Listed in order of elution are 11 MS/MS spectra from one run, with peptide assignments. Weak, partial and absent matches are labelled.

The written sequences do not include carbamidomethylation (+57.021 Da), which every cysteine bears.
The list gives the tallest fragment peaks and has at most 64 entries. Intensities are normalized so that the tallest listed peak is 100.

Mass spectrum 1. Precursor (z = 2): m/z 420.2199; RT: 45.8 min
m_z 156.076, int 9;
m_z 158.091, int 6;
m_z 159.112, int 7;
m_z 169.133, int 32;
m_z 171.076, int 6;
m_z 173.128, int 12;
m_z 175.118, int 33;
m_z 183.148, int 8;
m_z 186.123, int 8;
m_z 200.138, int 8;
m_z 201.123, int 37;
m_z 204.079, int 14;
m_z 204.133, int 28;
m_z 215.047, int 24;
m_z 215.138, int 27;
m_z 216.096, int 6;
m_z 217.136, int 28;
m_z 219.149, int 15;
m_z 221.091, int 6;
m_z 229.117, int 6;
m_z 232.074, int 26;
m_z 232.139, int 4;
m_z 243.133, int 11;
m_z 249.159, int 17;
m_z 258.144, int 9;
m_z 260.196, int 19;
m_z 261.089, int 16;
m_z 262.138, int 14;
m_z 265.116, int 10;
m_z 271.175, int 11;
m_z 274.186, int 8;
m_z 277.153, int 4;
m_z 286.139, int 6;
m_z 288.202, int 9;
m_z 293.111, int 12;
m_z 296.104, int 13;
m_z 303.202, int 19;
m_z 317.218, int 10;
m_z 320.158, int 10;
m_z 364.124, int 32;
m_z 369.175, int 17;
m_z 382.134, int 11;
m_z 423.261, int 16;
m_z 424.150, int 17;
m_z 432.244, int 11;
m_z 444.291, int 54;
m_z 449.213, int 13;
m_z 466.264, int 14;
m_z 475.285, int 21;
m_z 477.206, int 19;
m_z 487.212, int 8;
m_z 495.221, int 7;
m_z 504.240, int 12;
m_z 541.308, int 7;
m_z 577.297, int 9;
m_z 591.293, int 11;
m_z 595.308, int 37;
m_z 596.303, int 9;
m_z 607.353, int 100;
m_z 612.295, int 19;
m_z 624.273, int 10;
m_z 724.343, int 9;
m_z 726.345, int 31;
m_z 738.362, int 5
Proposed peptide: ACYGVIR isolated at M+1, probable
Assignments: 607.353 y5 | 444.291 y4 | 175.118 y1 | 232.074 b2 | 204.079 a2 | 271.175 y2-NH3 | 320.158 YGV internal | 288.202 y2 | 158.091 y1-NH3

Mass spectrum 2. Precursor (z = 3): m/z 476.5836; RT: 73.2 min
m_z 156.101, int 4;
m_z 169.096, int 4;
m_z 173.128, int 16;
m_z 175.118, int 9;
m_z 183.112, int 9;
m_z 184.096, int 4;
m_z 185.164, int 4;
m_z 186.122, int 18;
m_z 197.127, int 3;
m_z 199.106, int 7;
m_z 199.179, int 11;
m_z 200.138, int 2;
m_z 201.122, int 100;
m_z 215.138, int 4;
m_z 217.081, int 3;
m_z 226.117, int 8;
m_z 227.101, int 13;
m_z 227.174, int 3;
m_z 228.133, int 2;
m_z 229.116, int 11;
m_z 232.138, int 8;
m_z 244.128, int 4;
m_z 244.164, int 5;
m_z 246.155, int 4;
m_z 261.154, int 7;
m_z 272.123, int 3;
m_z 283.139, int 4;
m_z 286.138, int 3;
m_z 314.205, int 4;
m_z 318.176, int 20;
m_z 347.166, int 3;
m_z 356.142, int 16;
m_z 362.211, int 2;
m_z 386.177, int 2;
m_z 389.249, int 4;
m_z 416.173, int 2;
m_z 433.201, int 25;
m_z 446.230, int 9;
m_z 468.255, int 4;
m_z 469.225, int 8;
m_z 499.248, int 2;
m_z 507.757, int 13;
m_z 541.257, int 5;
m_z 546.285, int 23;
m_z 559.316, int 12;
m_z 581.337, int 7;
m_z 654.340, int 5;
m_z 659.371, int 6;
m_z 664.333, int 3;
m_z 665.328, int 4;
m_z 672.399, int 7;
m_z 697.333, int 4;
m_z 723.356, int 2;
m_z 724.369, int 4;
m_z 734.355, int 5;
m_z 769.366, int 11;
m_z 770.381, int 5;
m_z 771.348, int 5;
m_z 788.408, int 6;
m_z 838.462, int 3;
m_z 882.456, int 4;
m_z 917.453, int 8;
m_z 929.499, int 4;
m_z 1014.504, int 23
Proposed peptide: SLPDPELEEKNR isolated at M+1, unlikely
Assignments: 201.122 b2 | 546.285 y4 | 1014.504 y8 | 173.128 a2 | 507.757 y8++ | 175.118 y1 | 183.112 b2-H2O | 469.225 PELE internal | 917.453 y7 | 788.408 y6 | 734.355 b7-H2O | 499.248 y8-NH3++

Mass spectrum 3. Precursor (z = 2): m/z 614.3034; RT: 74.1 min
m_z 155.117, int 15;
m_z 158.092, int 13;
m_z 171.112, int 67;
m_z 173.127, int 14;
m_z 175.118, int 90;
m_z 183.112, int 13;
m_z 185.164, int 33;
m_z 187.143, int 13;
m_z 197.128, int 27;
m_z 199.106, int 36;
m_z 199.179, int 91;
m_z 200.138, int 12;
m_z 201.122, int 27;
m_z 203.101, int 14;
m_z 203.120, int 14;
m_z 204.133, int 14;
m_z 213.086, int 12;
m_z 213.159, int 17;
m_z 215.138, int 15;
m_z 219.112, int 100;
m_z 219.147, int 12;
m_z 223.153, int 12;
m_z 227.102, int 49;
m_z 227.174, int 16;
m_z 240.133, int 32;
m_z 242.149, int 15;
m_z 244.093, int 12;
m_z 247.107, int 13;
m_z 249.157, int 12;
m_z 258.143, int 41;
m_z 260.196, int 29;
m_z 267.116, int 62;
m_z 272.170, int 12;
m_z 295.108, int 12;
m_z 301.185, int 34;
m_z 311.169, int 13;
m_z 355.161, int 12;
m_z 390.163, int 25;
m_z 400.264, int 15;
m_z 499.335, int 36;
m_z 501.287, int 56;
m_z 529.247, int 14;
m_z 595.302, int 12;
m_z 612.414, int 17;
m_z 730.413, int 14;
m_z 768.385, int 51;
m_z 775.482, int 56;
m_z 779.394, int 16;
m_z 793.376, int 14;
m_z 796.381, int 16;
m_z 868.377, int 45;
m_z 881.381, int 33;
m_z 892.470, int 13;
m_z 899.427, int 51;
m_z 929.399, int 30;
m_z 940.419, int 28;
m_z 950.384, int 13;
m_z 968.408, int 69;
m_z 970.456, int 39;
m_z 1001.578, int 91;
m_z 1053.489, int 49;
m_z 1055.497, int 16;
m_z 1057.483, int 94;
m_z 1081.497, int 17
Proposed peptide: GLSAMAQAESLK, carrying a sodium ion in place of a proton (+21.982 Da) at an undetermined site, probable
Assignments: 1057.483 y10 | 968.408 b10 | 171.112 b2 | 768.385 y7 | 899.427 y8 | 258.143 b3 | 970.456 y9 | 881.381 b9 | 240.133 b3-H2O | 260.196 y2 | 940.419 a10 | 1081.497 b11 | 529.247 y10++ | 311.169 b4-H2O | 950.384 b10-H2O

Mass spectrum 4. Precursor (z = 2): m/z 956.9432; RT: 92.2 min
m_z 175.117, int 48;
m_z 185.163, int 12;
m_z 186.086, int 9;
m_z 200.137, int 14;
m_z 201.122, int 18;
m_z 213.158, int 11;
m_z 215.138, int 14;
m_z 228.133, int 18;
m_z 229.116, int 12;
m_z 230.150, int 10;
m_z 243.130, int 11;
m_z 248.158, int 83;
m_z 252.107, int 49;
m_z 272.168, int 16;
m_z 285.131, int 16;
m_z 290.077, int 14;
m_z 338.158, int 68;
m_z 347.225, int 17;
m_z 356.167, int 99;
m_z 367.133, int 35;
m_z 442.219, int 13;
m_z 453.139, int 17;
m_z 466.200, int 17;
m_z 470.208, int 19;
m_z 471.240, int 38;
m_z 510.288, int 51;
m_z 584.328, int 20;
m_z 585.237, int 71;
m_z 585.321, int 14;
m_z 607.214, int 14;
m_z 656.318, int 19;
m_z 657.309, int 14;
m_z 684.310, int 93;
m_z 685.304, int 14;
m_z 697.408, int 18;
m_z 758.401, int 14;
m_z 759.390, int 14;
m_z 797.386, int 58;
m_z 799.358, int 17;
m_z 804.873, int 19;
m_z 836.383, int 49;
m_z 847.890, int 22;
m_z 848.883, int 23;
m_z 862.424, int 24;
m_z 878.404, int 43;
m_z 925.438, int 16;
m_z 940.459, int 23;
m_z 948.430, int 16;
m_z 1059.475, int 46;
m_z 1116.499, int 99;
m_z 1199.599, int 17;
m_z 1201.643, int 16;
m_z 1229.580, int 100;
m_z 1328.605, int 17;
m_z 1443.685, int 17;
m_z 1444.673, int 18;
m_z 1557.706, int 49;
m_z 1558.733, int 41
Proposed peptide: not identified

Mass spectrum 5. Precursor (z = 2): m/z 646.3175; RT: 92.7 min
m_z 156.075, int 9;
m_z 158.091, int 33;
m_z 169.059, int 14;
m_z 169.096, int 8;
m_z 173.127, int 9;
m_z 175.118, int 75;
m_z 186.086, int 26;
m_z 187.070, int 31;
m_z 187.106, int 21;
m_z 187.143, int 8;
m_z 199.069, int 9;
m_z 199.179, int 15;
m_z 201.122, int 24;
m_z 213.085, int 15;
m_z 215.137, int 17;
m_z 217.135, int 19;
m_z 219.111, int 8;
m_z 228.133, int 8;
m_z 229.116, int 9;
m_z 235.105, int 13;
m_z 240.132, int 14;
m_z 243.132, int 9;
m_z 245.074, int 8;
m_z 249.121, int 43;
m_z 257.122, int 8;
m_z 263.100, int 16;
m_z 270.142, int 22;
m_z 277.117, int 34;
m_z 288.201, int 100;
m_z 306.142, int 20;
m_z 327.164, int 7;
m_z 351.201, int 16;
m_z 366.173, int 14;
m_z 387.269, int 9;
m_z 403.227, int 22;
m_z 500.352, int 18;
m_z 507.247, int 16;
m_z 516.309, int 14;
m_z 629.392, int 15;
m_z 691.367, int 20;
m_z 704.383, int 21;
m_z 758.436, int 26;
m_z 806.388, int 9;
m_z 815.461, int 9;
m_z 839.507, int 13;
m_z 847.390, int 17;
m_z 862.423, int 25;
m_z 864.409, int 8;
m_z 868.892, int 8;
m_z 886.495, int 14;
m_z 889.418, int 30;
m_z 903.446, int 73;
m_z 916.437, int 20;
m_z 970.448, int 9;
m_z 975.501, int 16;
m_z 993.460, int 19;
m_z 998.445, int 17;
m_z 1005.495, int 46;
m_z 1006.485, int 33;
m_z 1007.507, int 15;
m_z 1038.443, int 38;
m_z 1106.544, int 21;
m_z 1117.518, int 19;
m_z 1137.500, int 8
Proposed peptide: DGISCEIIDLR isolated at M+1, probable
Assignments: 288.201 y2 | 175.118 y1 | 1005.495 y8 | 158.091 y1-NH3 | 758.436 y6 | 403.227 y3 | 629.392 y5 | 516.309 y4

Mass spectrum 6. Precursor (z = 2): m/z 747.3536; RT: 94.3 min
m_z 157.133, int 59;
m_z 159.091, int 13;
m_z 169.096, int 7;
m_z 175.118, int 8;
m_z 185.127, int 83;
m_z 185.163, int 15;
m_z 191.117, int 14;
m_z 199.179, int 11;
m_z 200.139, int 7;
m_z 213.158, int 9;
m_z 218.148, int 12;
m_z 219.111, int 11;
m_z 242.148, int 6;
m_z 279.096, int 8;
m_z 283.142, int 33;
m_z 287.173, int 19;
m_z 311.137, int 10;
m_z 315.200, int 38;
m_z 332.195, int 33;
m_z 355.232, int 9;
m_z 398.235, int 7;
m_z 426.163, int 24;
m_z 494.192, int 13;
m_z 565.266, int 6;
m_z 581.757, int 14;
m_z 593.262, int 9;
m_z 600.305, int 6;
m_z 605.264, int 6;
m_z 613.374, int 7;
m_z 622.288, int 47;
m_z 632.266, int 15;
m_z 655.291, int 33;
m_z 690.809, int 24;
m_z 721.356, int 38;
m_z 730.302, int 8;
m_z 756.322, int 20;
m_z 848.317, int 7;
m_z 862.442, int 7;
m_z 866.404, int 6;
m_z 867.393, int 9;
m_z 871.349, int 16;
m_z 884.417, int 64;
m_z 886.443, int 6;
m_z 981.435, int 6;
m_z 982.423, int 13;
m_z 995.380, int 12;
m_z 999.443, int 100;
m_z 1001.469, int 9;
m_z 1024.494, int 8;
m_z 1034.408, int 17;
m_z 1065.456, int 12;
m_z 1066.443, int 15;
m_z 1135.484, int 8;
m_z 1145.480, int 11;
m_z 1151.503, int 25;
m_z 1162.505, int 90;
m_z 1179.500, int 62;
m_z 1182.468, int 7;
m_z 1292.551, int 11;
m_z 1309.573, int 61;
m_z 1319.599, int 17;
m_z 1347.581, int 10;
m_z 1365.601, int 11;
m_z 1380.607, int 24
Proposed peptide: LAFYDYVGNNPAK with a sodium ion in place of a proton (+21.982 Da); the site is not settled, probable
Assignments: 999.443 y9 | 1162.505 y10 | 185.127 b2 | 1179.500 b10 | 1309.573 y11 | 157.133 a2 | 315.200 y3 | 655.291 y11++ | 283.142 FY-CO internal | 332.195 b3 | 1151.503 a10 | 1380.607 y12 | 690.809 y12++ | 1319.599 a12 | 632.266 b5 | 581.757 y10++ | 191.117 AF-CO internal | 982.423 y9-NH3 | 1065.456 b9 | 218.148 y2 | 1145.480 y10-NH3 | 1292.551 y11-NH3 | 219.111 AF internal | 311.137 FY internal | 1347.581 b12 | 169.096 PA internal | 862.442 y8 | 200.139 y2-H2O | 981.435 y9-H2O | 600.305 y6

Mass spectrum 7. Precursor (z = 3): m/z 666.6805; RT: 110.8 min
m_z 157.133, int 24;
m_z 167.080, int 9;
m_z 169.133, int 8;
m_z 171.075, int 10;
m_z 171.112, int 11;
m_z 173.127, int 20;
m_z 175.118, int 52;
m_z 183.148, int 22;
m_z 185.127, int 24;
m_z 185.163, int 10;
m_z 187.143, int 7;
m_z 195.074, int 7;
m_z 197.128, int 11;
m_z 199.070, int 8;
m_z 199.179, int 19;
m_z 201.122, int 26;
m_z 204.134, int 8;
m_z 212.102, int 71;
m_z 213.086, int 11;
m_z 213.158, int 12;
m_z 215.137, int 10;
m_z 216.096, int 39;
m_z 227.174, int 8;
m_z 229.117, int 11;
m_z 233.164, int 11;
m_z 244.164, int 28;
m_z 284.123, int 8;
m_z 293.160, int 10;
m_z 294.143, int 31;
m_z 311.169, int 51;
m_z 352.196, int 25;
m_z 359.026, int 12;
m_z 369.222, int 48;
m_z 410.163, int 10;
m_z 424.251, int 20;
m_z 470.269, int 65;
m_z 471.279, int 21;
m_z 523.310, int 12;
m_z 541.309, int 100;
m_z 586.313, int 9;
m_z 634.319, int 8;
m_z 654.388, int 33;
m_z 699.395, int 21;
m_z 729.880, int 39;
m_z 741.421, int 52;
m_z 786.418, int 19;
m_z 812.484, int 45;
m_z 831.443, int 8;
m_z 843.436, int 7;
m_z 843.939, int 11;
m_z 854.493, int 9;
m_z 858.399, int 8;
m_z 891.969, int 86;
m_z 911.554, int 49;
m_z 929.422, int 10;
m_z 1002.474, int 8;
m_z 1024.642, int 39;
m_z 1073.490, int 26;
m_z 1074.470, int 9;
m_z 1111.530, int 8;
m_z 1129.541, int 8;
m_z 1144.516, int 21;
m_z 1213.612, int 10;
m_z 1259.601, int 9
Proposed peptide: TNPNLGLEPDALSLATPPR plus a sodium ion in place of a proton (+21.982 Da), site not determined, probable
Assignments: 541.309 y5 | 891.969 y17++ | 212.102 NP internal | 470.269 y4 | 175.118 y1 | 741.421 y7 | 369.222 y3 | 729.880 y14++ | 216.096 b2 | 654.388 y6 | 201.122 LS internal | 1073.490 b10 | 352.196 y3-NH3 | 157.133 AL-CO internal | 185.127 AL internal | 1144.516 b11 | 173.127 LS-CO internal | 786.418 y15++ | 213.086 PD internal | 843.939 y16++ isotope | 171.112 LG internal | 410.163 b4-NH3 | 284.123 PDA internal | 199.070 b2-NH3 | 843.436 y16++

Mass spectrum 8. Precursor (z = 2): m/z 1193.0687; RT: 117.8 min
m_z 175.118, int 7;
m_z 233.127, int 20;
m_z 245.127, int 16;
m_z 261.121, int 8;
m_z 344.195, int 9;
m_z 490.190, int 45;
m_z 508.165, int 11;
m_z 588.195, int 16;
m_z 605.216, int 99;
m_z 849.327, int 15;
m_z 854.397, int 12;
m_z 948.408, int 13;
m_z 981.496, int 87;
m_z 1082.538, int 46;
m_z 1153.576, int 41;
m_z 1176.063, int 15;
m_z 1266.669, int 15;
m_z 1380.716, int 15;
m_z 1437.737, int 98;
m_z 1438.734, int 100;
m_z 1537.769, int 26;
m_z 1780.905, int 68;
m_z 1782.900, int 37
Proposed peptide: PYNDDPFVGNLATPVSTSSFTR, confident
Assignments: 1438.734 y14 isotope | 605.216 b5 | 1437.737 y14 | 981.496 y9 | 1780.905 y17 | 1082.538 y10 | 490.190 b4 | 1153.576 y11 | 233.127 a2 | 588.195 b5-NH3 | 245.127 PF internal | 1380.716 y13 | 1266.669 y12 | 849.327 b7 | 948.408 b8 | 508.165 YNDD internal | 344.195 PFV internal | 261.121 b2 | 175.118 y1

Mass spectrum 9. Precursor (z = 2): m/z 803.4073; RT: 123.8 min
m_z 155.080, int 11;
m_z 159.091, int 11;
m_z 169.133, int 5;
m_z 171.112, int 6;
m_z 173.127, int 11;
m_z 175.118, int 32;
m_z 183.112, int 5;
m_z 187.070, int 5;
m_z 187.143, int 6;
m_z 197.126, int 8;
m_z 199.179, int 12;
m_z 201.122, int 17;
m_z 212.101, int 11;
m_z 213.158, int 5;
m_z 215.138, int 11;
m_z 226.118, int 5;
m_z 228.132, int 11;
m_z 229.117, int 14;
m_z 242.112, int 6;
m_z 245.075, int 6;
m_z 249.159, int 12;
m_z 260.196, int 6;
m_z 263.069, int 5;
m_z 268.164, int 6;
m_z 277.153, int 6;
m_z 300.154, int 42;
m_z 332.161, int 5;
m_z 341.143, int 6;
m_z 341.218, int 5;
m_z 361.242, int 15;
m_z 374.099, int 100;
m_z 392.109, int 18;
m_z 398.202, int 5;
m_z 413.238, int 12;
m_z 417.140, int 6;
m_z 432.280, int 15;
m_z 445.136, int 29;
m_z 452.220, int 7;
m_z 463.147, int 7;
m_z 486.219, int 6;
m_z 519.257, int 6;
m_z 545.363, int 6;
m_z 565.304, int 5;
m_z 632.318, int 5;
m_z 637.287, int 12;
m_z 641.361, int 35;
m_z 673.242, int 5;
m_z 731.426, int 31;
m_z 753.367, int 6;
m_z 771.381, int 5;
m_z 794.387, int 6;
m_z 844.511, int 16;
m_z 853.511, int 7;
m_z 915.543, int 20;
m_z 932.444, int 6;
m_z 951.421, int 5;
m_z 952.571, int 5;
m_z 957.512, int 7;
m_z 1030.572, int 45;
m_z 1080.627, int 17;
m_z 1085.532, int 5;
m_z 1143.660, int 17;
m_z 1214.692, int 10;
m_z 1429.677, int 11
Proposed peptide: EN(deam)M(ox)ALDALGEIATIK, confident
Assignments: 374.099 b3-H2O | 1030.572 y10 | 300.154 ALD internal | 731.426 y7 | 445.136 b4-H2O | 915.543 y9 | 392.109 b3 | 201.122 LD-CO internal | 1143.660 y11 | 844.511 y8 | 361.242 y3 | 432.280 y4 | 229.117 LD internal | 413.238 LDAL internal | 215.138 TI internal | 1214.692 y12 | 197.126 TI-H2O internal | 463.147 b4 | 171.112 LG internal | 245.075 b2 | 545.363 y5 | 187.143 TI-CO internal | 260.196 y2 | 263.069 N(deam)M(ox) internal | 187.070 DA internal | 673.242 b6-H2O | 332.161 M(ox)AL internal

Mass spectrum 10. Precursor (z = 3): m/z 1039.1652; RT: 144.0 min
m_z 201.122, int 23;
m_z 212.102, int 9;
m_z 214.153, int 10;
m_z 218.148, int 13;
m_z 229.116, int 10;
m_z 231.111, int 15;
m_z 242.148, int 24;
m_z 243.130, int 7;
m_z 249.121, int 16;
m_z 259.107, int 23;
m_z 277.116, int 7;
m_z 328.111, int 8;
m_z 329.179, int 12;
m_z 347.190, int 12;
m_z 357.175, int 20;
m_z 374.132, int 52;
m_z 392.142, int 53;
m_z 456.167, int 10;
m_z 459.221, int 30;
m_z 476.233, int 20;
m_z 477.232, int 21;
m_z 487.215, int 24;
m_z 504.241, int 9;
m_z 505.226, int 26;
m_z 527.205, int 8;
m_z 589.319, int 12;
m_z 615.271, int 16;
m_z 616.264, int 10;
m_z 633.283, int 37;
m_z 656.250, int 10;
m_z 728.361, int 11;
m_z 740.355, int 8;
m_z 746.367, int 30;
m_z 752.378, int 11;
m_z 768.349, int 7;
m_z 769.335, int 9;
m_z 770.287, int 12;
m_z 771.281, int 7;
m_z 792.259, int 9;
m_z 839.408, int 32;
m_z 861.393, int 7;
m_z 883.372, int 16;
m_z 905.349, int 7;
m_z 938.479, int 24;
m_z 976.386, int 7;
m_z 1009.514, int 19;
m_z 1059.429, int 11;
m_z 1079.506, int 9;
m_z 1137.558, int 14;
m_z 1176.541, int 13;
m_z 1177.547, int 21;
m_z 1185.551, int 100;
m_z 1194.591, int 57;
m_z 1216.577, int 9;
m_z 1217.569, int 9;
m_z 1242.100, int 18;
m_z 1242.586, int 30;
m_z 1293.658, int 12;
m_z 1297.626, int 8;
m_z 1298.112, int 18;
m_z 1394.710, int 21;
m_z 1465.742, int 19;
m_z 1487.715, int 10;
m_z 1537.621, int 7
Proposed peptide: EFDIQIPDDQAENIATVGQAVSYIEEAK with a sodium ion in place of a proton (+21.982 Da); the site is not settled, probable
Assignments: 1185.551 y22++ | 1194.591 y11 | 392.142 b3 | 374.132 b3-H2O | 633.283 b5 | 839.408 y7 | 746.367 b6 | 505.226 b4 | 242.148 IQ internal | 487.215 b4-H2O | 938.479 y8 | 201.122 y2-NH3 | 259.107 b2-H2O | 477.232 a4 | 1394.710 y13 | 357.175 DIQ internal | 476.233 y4 | 1465.742 y14 | 1009.514 y9 | 1242.100 y23++ | 615.271 b5-H2O | 249.121 a2 | 1176.541 y22-H2O++ | 218.148 y2 | 1293.658 y12 | 347.190 y3 | 329.179 y3-H2O | 589.319 y5 | 728.361 b6-H2O | 752.378 y6 | 456.167 PDDQ internal | 229.116 DI internal | 214.153 IQ-CO internal | 1079.506 y20++ | 504.241 FDIQ internal | 527.205 PDDQA internal | 328.111 PDD internal | 1537.621 b13 | 243.130 IE internal | 277.116 b2

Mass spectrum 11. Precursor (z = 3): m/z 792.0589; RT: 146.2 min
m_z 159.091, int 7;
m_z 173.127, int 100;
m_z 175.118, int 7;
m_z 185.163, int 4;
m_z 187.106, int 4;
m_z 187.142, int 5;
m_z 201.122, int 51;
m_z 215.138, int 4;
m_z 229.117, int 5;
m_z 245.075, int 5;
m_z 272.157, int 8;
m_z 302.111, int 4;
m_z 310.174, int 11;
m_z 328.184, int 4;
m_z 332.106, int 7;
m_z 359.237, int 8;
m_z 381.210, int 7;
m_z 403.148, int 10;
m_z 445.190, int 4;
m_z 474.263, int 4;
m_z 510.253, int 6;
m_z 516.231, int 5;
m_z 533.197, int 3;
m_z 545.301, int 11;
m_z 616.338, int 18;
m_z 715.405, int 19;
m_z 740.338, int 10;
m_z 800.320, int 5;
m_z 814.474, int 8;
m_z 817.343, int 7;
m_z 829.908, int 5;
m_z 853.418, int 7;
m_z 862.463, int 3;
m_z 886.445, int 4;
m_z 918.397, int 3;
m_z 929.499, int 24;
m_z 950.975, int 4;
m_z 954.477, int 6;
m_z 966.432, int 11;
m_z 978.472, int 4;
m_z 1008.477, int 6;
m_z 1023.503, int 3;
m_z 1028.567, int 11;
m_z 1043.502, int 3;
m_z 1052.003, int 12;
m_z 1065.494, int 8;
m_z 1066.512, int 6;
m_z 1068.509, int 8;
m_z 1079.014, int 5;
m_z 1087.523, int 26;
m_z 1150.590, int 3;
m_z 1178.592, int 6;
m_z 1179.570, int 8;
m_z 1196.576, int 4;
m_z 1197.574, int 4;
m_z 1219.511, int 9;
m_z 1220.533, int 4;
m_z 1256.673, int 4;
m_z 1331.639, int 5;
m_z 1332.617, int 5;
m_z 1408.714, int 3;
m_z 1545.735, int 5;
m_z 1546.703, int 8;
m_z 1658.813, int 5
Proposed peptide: not identified

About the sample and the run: Proteolysis: trypsin. Instrument used: Q Exactive.